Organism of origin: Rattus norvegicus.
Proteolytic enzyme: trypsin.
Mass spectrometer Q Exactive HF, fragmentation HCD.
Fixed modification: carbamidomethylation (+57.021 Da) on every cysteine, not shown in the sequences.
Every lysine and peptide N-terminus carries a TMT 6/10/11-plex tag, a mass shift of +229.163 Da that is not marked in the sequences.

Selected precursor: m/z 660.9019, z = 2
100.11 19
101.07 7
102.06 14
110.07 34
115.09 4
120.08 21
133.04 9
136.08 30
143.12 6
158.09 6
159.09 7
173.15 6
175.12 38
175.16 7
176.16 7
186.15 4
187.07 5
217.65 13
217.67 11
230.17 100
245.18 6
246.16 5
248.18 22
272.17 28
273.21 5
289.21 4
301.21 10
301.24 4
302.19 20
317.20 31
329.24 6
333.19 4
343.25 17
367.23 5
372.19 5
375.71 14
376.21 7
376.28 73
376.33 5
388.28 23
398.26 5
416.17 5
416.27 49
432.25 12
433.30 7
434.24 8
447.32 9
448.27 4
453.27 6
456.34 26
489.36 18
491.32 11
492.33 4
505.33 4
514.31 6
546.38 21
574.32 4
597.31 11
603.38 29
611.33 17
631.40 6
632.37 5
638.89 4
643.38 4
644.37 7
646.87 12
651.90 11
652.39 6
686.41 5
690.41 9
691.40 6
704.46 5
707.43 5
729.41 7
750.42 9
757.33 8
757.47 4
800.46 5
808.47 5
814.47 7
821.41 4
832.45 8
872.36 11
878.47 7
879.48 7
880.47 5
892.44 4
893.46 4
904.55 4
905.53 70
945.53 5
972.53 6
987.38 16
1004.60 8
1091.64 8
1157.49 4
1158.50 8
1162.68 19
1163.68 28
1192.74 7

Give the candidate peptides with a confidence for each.
SVPTW[Dioxidation]LK
Match probability: 0.90

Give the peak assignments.
* 230.17 = intact tag
* 376.28 = y1
* 905.53 = y5
* 416.27 = b2
* 317.20 = b1
* 388.28 = a2
* 489.36 = y2
* 651.90 = parent-H2O++
* 690.41 = y3-NH3
* 1004.60 = y6
* 832.45 = b5
* 159.09 = imm W
* 652.39 = parent-NH3++
* 453.27 = y5++
* 398.26 = b2-H2O
* 945.53 = b6
* 808.47 = y4
* 707.43 = y3
* 289.21 = a1

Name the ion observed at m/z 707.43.
m/z 707.43 represents y3, namely the last 3 residues (WLK), charge 1+.

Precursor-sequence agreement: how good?
Taking 660.9000 as the calculated m/z, the error equals +2.8 ppm.

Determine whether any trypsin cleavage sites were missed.
No site was missed.

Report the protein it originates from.
Small ribosomal subunit protein uS15 (Rps13, P62278), residues 21 to 27; number of other genes with the same peptide: 5.